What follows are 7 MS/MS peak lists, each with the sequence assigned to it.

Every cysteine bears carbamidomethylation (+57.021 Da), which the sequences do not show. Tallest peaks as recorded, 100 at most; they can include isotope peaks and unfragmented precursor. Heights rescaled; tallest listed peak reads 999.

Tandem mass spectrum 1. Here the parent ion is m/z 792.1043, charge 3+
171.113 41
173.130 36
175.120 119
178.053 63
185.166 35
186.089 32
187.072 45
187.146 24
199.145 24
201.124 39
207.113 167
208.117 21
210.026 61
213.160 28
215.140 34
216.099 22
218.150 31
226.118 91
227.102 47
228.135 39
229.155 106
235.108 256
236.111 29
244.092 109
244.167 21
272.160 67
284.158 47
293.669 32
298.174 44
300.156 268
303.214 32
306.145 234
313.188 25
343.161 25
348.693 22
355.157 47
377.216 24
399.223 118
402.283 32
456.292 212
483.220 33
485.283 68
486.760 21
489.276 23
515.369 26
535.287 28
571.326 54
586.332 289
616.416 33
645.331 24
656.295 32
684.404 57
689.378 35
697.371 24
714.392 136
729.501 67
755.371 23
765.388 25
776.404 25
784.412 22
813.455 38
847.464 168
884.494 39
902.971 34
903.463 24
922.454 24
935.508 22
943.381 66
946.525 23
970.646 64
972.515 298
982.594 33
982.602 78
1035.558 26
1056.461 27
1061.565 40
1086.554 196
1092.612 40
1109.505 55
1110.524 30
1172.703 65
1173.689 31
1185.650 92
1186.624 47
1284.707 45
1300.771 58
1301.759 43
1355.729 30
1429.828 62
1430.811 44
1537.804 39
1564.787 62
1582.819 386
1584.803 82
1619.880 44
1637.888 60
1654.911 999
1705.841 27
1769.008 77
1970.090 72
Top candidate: AYAVTTLPQEQSDQILTLVKR (99%)
Modifications: none
Formula: C105H176N28O34
Bonds covered: 14 of 20
Source protein: Protein SLA2 (SLA2, P33338)
Position in protein: 662-682
Peak assignments:
1654.911: y14
235.108: b2
306.145: b3
207.113: a2
175.120: y1
1970.090: y17
729.501: y6
272.160: internal AVT
1172.703: y10
970.646: y8
1637.888: y14-NH3
1300.771: y11
884.494: y15++
616.416: y5
483.220: internal PQEQ
402.283: y3
303.214: y2
236.111: b2 isotope
515.369: y4
208.117: a2 isotope

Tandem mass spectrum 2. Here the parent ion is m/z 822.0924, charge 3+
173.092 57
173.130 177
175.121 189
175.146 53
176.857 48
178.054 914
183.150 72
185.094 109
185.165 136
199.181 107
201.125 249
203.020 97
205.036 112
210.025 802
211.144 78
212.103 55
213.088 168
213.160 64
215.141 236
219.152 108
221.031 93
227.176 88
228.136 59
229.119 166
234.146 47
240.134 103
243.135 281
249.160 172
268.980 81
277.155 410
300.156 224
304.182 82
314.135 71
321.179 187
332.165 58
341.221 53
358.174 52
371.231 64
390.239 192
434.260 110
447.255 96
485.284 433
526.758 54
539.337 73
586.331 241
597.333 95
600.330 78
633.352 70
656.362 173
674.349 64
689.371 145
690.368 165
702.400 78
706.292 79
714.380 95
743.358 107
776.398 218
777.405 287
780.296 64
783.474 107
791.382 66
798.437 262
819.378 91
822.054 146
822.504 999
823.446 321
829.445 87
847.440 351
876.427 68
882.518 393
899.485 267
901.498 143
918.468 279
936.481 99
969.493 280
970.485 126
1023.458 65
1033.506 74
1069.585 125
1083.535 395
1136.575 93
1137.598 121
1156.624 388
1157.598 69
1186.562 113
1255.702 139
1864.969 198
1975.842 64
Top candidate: LLKGEIEVPDTWNSGDIYLSSK (90%)
Modifications: none
Formula: C111H174N26O37
Bonds covered: 10 of 21
Source protein: Histone deacetylase HOS3 (HOS3, Q02959)
Position in protein: 133-154
Peak assignments:
1083.535: y10
882.518: b8
969.493: y9
321.179: y3
434.260: y4
783.474: b7
743.358: y13++
199.181: a2
597.333: y5
227.176: b2
234.146: y2

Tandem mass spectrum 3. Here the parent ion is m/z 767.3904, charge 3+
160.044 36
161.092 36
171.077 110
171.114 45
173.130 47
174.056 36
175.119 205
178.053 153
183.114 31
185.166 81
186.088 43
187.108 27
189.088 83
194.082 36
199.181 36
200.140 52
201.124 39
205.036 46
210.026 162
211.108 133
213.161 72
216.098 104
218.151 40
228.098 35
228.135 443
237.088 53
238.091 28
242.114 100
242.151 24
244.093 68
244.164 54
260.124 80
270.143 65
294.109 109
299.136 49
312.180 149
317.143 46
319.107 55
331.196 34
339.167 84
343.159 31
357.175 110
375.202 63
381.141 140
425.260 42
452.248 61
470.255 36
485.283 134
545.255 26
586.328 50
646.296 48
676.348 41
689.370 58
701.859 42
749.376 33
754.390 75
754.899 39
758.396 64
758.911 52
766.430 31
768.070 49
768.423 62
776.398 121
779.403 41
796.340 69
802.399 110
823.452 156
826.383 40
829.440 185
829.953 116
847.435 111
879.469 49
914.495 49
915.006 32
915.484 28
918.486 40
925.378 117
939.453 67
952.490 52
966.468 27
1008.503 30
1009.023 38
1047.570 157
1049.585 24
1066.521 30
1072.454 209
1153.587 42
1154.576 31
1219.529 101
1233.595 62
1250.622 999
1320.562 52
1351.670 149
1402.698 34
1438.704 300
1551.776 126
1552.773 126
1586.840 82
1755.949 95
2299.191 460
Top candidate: VQFSTSVLSTPSNEGNNLIHR (99%)
Modifications: none
Formula: C98H158N30O34
Bonds covered: 13 of 20
Source protein: S-methylmethionine permease 1 (MMP1, Q12372)
Position in protein: 12-32
Peak assignments:
1250.622: y11
228.135: b2
1438.704: y13
175.119: y1
823.452: y7
1351.670: y12
312.180: y2
211.108: b2-NH3
1552.773: y14 isotope
1551.776: y14
776.398: y14++
375.202: b3
1233.595: y11-NH3
200.140: a2
952.490: y8
299.136: internal PSN
425.260: y3
1153.587: y10
676.348: y12++
749.376: b7
1066.521: y9

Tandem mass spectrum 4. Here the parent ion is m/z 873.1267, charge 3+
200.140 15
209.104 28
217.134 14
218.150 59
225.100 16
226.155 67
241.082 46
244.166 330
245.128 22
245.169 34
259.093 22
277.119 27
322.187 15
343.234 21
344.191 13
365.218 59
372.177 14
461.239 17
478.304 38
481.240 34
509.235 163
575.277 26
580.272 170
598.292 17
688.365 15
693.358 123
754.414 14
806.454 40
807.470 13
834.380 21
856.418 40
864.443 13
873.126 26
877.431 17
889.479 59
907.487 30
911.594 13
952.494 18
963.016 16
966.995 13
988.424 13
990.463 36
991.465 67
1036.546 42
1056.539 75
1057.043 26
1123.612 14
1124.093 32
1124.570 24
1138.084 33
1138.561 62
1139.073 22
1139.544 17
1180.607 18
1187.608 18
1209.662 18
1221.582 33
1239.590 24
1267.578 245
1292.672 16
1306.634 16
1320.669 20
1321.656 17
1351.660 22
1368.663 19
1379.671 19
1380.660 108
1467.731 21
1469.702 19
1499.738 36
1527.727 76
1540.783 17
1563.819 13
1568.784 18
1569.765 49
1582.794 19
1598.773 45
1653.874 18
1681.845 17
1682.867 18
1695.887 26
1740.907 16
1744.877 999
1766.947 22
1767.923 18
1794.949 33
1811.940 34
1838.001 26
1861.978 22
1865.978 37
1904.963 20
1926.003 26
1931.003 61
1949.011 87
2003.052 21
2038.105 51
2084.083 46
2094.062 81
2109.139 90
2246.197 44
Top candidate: [Acetyl]-SELHALLTFPERPISQSYYVPK (99%)
Modifications: acetylation on the N-terminus
Formula: C122H185N29O35
Bonds covered: 13 of 21
Source protein: Protein arginine N-methyltransferase 2 (RMT2, Q03305)
Position in protein: 2-23
Peak assignments:
244.166: y2
580.272: b5
509.235: b4
693.358: b6
2109.139: y18
1949.011: b17
2094.062: b18-H2O
1056.539: b18++
226.155: y2-H2O
1931.003: b17-H2O
889.479: b8-H2O
2038.105: y17
241.082: b2-H2O
2246.197: y19
1036.546: b9-H2O
1811.940: y15
245.169: y2 isotope
481.240: a4
1138.084: b19++
907.487: b8
873.126: precursor+++
1057.043: b18++ isotope
1861.978: b16
259.093: b2
343.234: y3
1187.608: b20++
963.016: y16++
322.187: internal LHA
1123.612: y19++
372.177: b3
1563.819: y13

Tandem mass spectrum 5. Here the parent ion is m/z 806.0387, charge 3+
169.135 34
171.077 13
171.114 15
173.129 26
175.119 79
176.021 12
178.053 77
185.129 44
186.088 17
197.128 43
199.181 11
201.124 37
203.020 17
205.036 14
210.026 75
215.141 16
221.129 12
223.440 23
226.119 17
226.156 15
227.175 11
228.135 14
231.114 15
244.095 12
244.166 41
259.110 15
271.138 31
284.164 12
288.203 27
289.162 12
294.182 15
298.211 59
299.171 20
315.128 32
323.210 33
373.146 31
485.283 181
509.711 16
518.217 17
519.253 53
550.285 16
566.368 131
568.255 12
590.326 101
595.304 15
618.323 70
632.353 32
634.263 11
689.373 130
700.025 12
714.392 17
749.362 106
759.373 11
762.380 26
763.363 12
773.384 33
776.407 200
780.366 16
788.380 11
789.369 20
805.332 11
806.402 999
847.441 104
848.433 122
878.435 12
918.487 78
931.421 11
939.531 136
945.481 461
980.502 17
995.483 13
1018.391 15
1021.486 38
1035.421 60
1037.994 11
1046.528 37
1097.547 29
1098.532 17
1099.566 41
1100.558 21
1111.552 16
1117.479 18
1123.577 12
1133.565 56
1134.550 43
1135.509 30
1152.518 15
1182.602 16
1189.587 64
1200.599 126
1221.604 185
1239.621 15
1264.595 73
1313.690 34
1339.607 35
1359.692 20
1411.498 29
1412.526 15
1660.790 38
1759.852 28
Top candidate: QFGGFNNGSGSVMSTPVMVSQER (90%)
Modifications: none
Formula: C101H158N30O35S2
Bonds covered: 9 of 22
Source protein: SED5-binding protein 3 (SFB3, P38810)
Position in protein: 75-97
Peak assignments:
945.481: y8
848.433: y7
749.362: y6
175.119: y1
1264.595: y11
618.323: y5
1035.421: b11-H2O
1133.565: y10
519.253: y4
1046.528: y9
373.146: internal NNGS
789.369: y15-NH3++
259.110: b2-NH3
1152.518: b12
634.263: b6-NH3

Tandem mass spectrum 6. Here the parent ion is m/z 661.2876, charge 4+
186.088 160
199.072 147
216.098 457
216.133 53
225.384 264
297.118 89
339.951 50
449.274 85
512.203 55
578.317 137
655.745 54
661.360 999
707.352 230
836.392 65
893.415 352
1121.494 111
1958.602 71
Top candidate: SQQGQSDDKTTTEDNNGEEESSKK (90%)
Modifications: none
Formula: C101H164N32O51
Bonds covered: 7 of 23
Source protein: Mitochondrial intermembrane space import and assembly protein 40 (MIA40, P36046)
Position in protein: 219-242
Peak assignments:
216.098: b2
893.415: y8
707.352: y6
186.088: internal QG
199.072: b2-NH3
578.317: y5
1121.494: y10
449.274: y4
836.392: y7
512.203: b5-NH3
216.133: y4-H2O++

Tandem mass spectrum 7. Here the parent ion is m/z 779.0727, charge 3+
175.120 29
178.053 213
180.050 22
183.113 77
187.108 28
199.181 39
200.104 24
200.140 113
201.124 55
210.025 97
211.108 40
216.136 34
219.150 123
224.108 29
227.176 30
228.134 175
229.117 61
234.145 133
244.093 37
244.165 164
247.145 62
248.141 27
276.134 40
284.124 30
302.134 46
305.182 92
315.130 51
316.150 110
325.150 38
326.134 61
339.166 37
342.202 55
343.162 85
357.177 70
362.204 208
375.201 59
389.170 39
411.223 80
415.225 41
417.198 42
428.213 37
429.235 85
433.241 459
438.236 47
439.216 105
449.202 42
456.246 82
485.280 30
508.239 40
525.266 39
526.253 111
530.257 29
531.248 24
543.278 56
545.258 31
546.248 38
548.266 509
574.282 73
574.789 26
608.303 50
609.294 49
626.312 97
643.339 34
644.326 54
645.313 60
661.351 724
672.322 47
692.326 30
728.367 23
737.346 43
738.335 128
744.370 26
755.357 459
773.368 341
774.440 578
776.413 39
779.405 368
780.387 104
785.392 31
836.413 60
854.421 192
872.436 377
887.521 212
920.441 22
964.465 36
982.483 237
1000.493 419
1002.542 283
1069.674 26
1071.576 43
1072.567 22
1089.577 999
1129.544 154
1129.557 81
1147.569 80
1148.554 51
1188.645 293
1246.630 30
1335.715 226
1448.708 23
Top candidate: QVDLSTEVQFVSDLLIDAGASK (99%)
Modifications: none
Formula: C102H167N25O37
Bonds covered: 19 of 21
Source protein: Protein GCN20 (GCN20, P43535)
Position in protein: 42-63
Peak assignments:
1089.577: y11
661.351: y7
774.440: y8
548.266: y6
433.241: y5
755.357: b7-H2O
1000.493: b9
872.436: b8
773.368: b7
1188.645: y12
1002.542: y10
982.483: b9-H2O
1335.715: y13
887.521: y9
362.204: y4
854.421: b8-H2O
228.134: b2
234.145: y2
219.150: internal FV-CO
200.140: a2
526.253: b5-NH3
316.150: internal DLS
439.216: b4-NH3
626.312: b6-H2O
305.182: y3
343.162: b3
429.235: internal SDLL
456.246: b4
1129.557: b10-H2O
1147.569: b10
183.113: internal LS-H2O
357.177: internal EVQ
247.145: internal FV
229.117: internal DL
326.134: b3-NH3
375.201: internal VQF
543.278: b5
201.124: internal LS
342.202: internal DLL
644.326: b6
315.130: internal DAGA
438.236: b4-H2O
302.134: internal VSD
1071.576: y11-H2O
417.198: internal DLST
449.202: internal FVSD
415.225: y5-H2O
211.108: b2-NH3
276.134: internal QF
199.181: internal LL-CO
525.266: b5-H2O
325.150: b3-H2O
244.093: internal DAG
339.166: internal EVQ-H2O
216.136: y2-H2O
643.339: y7-H2O
1246.630: b11
227.176: internal LL
284.124: internal VSD-H2O
530.257: y6-H2O
187.108: internal VS
248.141: internal QF-CO
200.104: internal AGA

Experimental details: The study's record names Chlamydomonas reinhardtii and Saccharomyces cerevisiae. Cleaved with trypsin. MS used: Q Exactive HF. Charge deconvolution was applied to those fragments whose charge was readable.